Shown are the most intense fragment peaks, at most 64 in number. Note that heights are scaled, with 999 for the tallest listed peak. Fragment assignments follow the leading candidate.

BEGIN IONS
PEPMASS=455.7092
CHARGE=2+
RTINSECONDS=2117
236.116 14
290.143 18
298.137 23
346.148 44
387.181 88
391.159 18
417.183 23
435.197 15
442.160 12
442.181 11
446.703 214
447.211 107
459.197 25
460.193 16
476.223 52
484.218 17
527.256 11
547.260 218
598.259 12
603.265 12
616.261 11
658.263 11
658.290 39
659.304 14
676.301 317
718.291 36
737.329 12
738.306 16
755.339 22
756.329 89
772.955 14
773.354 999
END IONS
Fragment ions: y_2 +DR (290.143), y_3 +W (476.223), y_4 +A (547.260), y_5 +E (676.301), y_6 +P (773.354), y_6++ (387.181), b_4 (435.197), y_3-NH3 (459.197), y_5-H2O (658.290), y_6-H2O (755.339), y_6-NH3 (756.329), b_3-H2O (346.148), b_4-H2O (417.183), b_5-H2O (603.265), b_6-H2O (718.291), precursor-H2O++ (446.703), int. PEA (298.137), int. PEAW (484.218)
Shortlist:
1) HPEAWDR | 99%
Modifications: none
Theoretical neutral mass: 909.4093 Da
Intensity explained: 89%
Cleavages seen: 5 of 6
Species: Mycobacterium phage
Precursor neutral mass: 909.404 Da
Specificity: one end was not made by the enzyme
Order not shown by the fragments: D6-R7

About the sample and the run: organism=Mycobacterium phage Bxb1. Digestion enzyme: trypsin. MS instrument: timsTOF Pro 2.